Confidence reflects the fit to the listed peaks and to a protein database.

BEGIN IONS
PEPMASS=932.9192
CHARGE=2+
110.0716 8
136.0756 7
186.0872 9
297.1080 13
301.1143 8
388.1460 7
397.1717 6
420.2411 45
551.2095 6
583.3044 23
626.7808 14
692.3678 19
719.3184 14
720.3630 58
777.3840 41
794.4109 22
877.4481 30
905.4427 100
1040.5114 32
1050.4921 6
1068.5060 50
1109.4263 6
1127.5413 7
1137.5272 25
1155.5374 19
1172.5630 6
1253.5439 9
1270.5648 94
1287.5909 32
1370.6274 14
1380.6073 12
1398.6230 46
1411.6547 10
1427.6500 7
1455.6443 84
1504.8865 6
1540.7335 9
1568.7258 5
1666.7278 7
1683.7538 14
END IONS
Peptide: [TMTpro]-DYHGQYSDQGIDY
Chance of being right: 0.99
Modified residues: a TMTpro tag on the N-terminus | Elemental formula: C76[13C]7H114N18[15N]2O29 | Explained intensity: 90% | Bond coverage: 12 of 12 | Species: Python bivittatus | Precursor neutral mass: 1863.824 Da | Order taken from the database: none
Annotation: 110.0716 [imm H]; 136.0756 [imm Y]; 186.0872 [int. GQ]; 297.1080 [y2]; 301.1143 [int. DQG]; 388.1460 [int. SDQG]; 420.2411 [b1]; 583.3044 [b2]; 626.7808 [b8-H2O²⁺]; 692.3678 [a3]; 719.3184 [b10-H2O²⁺]; 720.3630 [b3]; 777.3840 [b4]; 877.4481 [a5]; 905.4427 [b5]; 1040.5114 [a6]; 1050.4921 [b6-H2O]; 1068.5060 [b6]; 1127.5413 [a7]; 1137.5272 [b7-H2O]; 1155.5374 [b7]; 1253.5439 [b8-NH3]; 1270.5648 [b8]; 1370.6274 [a9]; 1380.6073 [b9-H2O]; 1398.6230 [b9]; 1427.6500 [a10]; 1455.6443 [b10]; 1540.7335 [a11]; 1568.7258 [b11]; 1666.7278 [b12-NH3]; 1683.7538 [b12]

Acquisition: This sample is of Python bivittatus origin. Cleavage enzyme: trypsin. The spectra were recorded on Q Exactive HF-X. Peaks come from MaxQuant's processed lists, in which most multiply charged fragments are given as 1+.